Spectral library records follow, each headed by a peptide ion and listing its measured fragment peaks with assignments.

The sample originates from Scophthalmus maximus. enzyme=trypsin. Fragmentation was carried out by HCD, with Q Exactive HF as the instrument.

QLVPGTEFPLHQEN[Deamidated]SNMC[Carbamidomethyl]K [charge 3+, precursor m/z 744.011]
```
    [945.411,100%] "y16^2"
    [242.150,61%] "b2"
    [857.857,58%]
    [923.376,43%]
    [341.218,41%] "b3"
    [987.901,36%]
    [214.155,32%] "a2"
    [800.341,32%]
    [630.609,31%] "y16^3"
    [738.012,29%] "precursor-H2O^3"
    [858.347,28%]
    [224.139,26%] "b2-H2O"
    [120.081,25%] "immonium F"
    [241.081,25%]
    [994.943,21%] "y17^2"
    [639.254,19%] "y5"
    [370.123,19%]
    [896.882,19%] "y15^2"
    [1358.586,19%] "y11"
    [323.208,19%] "b3-H2O"
    [231.097,18%] "internal TE"
    [147.113,17%] "y1"
    [854.363,17%]
    [794.363,15%]
    [129.102,14%] "y1-H2O"
    [110.071,14%] "immonium H"
    [936.914,14%] "y16-NH3^2"
    [197.129,13%] "internal VP"
    [307.144,12%] "y2"
    [532.244,12%] "internal PGTEF"
    [159.092,11%]
    [754.288,11%] "y6"
    [679.803,11%] "y11^2"
    [136.076,11%]
    [213.088,11%] "internal TE-H2O"
    [624.941,11%]
    [259.094,10%]
    [978.897,10%]
    [677.309,10%]
    [1251.557,10%]
    [1148.433,10%] "y9"
    [385.174,10%] "internal PGTE"
    [1136.544,9%]
    [753.333,9%] "y12^2"
    [195.077,9%]
    [868.378,9%] "y14^2"
    [936.399,8%] "y16-H2O^2"
    [625.284,8%]
    [169.134,8%] "internal VP-CO"
    [504.247,8%]
    [1019.516,8%]
    [1360.599,8%]
    [1011.393,8%] "y8"
    [225.123,8%] "b2-NH3"
    [883.327,7%] "y7"
    [155.082,7%] "internal PG"
    [879.433,7%]
    [682.322,7%]
    [225.978,7%]
    [196.144,6%]
    [624.601,6%]
    [619.795,6%]
    [130.087,6%] "y1-NH3"
    [1191.542,6%]
```
P(correct): 0.95

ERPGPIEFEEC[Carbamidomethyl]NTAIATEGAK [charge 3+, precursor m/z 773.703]
```
    [576.297,100%] "y6"
    [760.421,99%] "y8"
    [689.379,89%] "y7"
    [975.509,71%] "y10"
    [120.081,67%] "immonium F"
    [926.477,66%] "b8"
    [133.043,63%] "immonium C(cam)"
    [286.149,61%] "b2"
    [861.467,59%] "y9"
    [779.401,57%] "b7"
    [1055.509,52%] "b9"
    [1184.544,50%] "b10"
    [650.364,46%] "b6"
    [1134.546,45%]
    [225.961,39%]
    [1133.548,38%]
    [136.076,38%]
    [110.071,38%]
    [269.126,34%] "b2-NH3"
    [147.112,34%] "y1"
    [1118.525,33%] "y11-NH3"
    [505.255,32%] "y5"
    [129.102,32%] "y1-H2O"
    [1247.608,32%]
    [175.120,31%]
    [225.986,30%]
    [1264.561,30%] "y12"
    [1248.567,29%]
    [463.745,29%] "b8^2"
    [765.400,28%]
    [201.910,28%]
    [1686.576,27%]
    [732.073,27%]
    [154.165,27%]
    [282.182,25%]
    [243.531,25%]
    [646.299,23%] "y18^3"
    [117.108,22%]
```
P(correct): 0.99